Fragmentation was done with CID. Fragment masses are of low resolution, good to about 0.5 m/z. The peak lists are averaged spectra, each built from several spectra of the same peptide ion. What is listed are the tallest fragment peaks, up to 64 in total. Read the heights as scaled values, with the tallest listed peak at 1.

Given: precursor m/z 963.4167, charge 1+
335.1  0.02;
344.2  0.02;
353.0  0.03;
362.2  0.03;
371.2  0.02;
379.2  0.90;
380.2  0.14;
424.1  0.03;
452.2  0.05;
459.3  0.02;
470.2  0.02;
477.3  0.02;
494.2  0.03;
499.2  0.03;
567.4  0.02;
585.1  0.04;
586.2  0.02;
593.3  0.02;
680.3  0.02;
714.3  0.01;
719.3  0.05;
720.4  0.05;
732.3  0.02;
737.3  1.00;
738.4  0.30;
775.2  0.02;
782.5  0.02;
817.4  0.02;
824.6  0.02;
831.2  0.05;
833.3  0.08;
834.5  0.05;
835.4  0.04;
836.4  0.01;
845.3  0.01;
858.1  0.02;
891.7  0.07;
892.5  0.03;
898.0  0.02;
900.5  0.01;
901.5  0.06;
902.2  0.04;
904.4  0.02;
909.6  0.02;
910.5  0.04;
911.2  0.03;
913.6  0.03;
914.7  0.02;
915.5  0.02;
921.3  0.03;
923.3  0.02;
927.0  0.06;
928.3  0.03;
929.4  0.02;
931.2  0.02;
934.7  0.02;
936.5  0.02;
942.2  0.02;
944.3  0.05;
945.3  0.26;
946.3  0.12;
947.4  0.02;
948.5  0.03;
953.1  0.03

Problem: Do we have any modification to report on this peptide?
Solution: Yes, modified as follows: cyclisation to pyroglutamate on Q1.

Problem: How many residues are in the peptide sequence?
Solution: It has 9 residues.

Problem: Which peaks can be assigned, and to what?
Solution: y3+ at 379.2, y7+ at 737.3, precursor-H2O+ at 945.3, y3+ isotope at 380.2, y7+ isotope at 738.4

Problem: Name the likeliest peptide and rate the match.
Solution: Q[Gln->pyro-Glu]DGSVDFGR, 0.99

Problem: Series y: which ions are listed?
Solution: y3 and y7.

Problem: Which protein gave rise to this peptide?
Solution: Fibrinogen beta chain (Fgb, P14480), residues 274 to 282.

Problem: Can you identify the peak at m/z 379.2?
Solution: The ion y3+ accounts for m/z 379.2: the last 3 residues (FGR), charge 1+.